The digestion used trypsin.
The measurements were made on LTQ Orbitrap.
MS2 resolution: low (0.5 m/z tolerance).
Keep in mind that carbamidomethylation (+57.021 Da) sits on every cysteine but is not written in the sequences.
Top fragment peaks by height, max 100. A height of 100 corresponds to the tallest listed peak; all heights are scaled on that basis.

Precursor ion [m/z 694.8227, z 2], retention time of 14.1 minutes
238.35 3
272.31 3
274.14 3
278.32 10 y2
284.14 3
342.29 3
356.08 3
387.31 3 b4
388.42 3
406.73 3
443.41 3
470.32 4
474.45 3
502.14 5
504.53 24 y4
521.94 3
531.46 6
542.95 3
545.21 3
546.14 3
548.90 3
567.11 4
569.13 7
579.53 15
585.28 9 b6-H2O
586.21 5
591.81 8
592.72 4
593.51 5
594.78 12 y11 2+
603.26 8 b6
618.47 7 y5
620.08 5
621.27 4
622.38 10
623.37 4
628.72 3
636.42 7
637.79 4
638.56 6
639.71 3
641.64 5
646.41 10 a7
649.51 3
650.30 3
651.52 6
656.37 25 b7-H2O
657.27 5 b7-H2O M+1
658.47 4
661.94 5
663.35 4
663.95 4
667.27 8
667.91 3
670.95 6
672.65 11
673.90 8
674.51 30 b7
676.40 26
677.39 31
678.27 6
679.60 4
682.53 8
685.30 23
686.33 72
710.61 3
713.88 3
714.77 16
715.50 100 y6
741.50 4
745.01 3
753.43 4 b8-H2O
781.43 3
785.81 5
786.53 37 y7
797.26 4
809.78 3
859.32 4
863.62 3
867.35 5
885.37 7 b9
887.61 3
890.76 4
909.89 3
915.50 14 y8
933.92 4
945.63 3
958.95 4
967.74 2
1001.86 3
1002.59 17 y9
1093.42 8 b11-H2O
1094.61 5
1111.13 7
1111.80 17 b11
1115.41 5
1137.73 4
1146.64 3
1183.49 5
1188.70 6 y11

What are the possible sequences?
1. AEGESEAPNPEPR[Label:13C(6)] 99%